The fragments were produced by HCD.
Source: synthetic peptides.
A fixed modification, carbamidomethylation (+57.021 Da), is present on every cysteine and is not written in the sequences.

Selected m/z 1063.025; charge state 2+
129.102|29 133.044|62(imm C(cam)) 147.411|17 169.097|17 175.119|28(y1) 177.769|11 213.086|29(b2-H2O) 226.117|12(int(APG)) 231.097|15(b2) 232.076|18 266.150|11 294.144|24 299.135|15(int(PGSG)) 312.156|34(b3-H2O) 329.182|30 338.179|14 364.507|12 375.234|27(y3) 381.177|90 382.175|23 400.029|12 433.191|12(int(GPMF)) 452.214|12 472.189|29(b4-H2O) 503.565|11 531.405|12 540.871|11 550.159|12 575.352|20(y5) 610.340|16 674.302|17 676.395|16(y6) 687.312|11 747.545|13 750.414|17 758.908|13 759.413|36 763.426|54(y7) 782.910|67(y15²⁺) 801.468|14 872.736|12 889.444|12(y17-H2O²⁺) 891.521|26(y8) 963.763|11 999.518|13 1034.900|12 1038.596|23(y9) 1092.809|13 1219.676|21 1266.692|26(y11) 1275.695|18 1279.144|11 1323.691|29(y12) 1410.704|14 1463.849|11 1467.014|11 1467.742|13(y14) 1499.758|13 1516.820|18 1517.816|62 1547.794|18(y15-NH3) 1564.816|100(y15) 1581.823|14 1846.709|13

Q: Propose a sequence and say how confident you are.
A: ETVCAPGSGPMFKSTTVTVR
Match confidence: firm, 99%